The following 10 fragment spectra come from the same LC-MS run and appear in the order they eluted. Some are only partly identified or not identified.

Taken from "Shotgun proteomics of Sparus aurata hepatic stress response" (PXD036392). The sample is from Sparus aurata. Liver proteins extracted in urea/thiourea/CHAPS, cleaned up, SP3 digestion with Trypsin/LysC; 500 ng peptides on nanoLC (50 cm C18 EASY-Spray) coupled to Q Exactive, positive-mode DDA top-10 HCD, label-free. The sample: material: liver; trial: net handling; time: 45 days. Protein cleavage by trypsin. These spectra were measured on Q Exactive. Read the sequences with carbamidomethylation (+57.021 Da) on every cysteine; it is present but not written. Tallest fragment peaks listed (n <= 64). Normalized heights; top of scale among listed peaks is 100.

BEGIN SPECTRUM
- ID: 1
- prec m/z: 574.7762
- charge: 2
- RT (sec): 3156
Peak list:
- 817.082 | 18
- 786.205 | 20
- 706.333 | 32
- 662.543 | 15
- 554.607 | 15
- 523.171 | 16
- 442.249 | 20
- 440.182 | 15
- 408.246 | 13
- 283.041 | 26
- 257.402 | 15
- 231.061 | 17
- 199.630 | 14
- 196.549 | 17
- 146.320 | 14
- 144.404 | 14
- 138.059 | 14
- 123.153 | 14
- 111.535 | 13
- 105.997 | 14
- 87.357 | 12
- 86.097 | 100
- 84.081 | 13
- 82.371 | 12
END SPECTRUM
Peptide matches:
* DDLVLEDSSR | tentative, 60%
Peak assignments:
86.097	imm(L/I)
706.333	y6
231.061	b2

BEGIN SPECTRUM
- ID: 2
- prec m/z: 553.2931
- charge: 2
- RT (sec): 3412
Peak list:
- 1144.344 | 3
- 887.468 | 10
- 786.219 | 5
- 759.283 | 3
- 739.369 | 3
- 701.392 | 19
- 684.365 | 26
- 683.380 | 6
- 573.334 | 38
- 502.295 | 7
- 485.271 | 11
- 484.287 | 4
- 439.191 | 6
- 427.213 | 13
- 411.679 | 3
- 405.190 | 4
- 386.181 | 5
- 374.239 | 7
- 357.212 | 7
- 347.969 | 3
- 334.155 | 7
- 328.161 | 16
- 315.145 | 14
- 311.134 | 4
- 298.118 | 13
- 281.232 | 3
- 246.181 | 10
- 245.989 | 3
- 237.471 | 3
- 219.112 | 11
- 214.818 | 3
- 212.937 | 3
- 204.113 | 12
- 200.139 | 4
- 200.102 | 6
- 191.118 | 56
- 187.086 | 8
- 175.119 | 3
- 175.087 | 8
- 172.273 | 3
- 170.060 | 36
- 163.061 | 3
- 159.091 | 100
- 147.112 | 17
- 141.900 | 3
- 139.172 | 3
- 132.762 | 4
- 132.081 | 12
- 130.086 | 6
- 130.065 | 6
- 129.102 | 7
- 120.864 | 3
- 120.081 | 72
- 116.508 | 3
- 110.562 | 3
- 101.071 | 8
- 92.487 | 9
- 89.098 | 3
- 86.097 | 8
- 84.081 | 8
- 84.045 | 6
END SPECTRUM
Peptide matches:
* AFWQAQQVK | firm, 99%
Molecular formula: C52H76N14O13 | Error: +0.0 ppm | Share of listed intensity explained: 70% | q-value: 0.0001
Peak assignments:
159.091	imm(W)
120.081	imm(F)
191.118	a2
573.334	y5
684.365	y6-NH3
701.392	y6
147.112	y1
328.161	QAQ internal
315.145	WQ internal
219.112	b2
485.271	y4-NH3
887.468	y7
246.181	y2
101.071	imm(Q)
84.081	imm(K-NH3)
357.212	y3-NH3
129.102	y1-H2O
334.155	FW internal
374.239	y3
502.295	y4
84.045	imm(Q-NH3)
200.102	QA internal
130.086	y1-NH3
386.181	WQA internal
484.287	y4-H2O
405.190	b3

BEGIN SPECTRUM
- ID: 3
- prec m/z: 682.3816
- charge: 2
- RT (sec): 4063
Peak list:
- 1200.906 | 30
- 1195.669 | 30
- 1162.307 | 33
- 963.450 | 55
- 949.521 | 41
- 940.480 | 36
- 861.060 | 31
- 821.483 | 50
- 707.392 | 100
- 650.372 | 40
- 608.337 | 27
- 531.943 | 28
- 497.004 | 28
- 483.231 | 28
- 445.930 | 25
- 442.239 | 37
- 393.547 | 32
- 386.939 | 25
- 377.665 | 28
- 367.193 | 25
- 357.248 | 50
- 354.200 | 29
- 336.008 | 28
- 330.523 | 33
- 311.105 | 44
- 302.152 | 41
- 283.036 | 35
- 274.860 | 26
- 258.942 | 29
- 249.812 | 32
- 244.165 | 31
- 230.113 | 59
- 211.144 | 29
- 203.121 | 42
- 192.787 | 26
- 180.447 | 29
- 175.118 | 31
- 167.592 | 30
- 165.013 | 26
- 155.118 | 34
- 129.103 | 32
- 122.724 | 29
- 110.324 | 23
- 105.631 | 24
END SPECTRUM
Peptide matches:
* VMALELGPHQIR | good, 90%
Molecular formula: C60H102N18O16S | Error: +3.3 ppm | Share of listed intensity explained: 21% | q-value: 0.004
Peak assignments:
707.392	y6
203.121	a2
949.521	y8
302.152	b3
650.372	y5
175.118	y1
354.200	y6^2

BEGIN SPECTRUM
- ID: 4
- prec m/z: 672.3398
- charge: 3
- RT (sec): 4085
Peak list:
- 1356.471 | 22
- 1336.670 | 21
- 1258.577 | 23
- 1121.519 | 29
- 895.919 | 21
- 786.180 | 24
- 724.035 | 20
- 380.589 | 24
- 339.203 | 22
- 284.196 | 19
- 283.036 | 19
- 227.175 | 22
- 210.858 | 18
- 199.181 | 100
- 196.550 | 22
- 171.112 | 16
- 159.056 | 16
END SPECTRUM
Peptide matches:
* LLGITCVHGNTTVENVCK | tentative, 60%
Peak assignments:
199.181	a2
1121.519	y10
1258.577	y11
227.175	b2
284.196	b3
171.112	LG internal

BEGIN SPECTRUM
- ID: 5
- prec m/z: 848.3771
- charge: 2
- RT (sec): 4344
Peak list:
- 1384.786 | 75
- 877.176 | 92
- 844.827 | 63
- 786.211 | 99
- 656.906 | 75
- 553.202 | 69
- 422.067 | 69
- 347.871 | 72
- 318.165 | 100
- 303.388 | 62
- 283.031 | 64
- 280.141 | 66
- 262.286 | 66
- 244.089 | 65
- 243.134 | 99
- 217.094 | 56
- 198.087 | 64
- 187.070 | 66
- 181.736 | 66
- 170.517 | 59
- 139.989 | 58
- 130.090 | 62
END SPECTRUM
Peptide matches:
* EGGQSYQDAVQSGALEG | tentative, 60%
Peak assignments:
318.165	y3
187.070	b2
244.089	b3

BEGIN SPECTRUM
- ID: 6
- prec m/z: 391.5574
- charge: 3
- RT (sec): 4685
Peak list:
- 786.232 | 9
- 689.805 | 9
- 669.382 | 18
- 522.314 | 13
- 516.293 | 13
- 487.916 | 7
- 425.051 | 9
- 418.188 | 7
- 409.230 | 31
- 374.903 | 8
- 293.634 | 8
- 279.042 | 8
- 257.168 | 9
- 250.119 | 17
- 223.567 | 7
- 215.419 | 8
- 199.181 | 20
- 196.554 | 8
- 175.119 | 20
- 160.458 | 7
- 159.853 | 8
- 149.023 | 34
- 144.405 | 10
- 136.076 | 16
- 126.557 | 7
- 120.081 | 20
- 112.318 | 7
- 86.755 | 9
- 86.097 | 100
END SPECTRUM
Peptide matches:
* LINYFLPHR | firm, 99%
Molecular formula: C57H85N15O12 | Error: +0.1 ppm | Share of listed intensity explained: 53% | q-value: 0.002
Peak assignments:
86.097	imm(L/I)
409.230	y3
175.119	y1
120.081	imm(F)
199.181	a2
669.382	y5
136.076	imm(Y)
522.314	y4

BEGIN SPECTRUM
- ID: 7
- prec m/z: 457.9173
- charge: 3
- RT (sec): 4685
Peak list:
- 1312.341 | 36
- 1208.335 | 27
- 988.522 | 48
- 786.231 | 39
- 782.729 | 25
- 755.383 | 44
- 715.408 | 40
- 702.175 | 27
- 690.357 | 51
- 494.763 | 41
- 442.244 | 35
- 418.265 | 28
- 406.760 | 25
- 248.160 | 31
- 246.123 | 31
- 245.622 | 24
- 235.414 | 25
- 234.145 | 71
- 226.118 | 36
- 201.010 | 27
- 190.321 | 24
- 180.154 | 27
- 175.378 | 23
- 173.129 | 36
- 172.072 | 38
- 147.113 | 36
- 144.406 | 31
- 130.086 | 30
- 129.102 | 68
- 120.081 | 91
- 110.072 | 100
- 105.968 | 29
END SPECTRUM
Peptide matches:
* NGVISWLRPDSK | good, 90%
Molecular formula: C61H98N18O18 | Error: -0.4 ppm | Share of listed intensity explained: 33% | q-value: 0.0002
Peak assignments:
234.145	y2
129.102	y1-H2O
988.522	y8
494.763	y8^2
715.408	y6
172.072	b2
147.113	y1
442.244	y7-H2O^2
130.086	y1-NH3

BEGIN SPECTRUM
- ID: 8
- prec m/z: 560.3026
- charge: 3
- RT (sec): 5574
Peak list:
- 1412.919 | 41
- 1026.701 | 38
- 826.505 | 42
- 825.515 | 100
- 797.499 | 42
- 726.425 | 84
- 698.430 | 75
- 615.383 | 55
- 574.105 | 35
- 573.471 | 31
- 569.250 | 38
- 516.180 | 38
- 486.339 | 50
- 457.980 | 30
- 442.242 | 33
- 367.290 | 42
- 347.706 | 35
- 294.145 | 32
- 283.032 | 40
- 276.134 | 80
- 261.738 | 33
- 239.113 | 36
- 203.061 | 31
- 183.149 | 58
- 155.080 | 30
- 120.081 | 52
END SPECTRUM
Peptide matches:
* THGICVGEPLEVIVR | good, 90%
Molecular formula: C73H123N21O22S | Error: -0.7 ppm | Share of listed intensity explained: 23% | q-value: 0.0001
Peak assignments:
825.515	y7
615.383	y5
486.339	y4
569.250	b5
239.113	b2

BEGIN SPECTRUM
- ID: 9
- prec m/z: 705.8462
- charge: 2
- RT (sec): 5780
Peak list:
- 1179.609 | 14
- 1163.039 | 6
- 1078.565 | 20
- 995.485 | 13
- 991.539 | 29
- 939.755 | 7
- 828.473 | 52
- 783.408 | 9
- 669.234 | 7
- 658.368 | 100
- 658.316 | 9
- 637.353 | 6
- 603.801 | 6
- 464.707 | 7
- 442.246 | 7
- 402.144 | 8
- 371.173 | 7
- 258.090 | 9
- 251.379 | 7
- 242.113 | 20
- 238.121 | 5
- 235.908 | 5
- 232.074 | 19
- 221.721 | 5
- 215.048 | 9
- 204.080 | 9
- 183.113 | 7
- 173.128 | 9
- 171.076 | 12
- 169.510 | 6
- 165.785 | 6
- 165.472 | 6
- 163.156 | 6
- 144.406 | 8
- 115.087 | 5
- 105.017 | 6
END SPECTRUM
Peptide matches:
* ACTSYGIPCILR | good, 90%
Molecular formula: C60H99N17O18S2 | Error: -1.2 ppm | Share of listed intensity explained: 57% | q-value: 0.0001
Peak assignments:
658.368	y5
828.473	y7
991.539	y8
1078.565	y9
232.074	b2
1179.609	y10
204.080	a2
258.090	PC internal
402.144	b4-H2O
371.173	IPC internal

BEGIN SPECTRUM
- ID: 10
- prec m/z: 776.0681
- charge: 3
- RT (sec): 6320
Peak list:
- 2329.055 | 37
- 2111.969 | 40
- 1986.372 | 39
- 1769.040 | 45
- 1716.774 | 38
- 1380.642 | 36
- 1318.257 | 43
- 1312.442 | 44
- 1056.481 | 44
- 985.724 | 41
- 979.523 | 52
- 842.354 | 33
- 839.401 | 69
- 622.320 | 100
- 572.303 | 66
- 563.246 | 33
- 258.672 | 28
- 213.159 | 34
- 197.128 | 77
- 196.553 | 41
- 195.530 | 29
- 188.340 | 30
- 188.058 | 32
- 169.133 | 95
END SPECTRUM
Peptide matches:
* EPIPVLPTVHYNMGGVPTNYK | tentative, 60%
Peak assignments:
622.320	y5
839.401	y15^2
1380.642	y12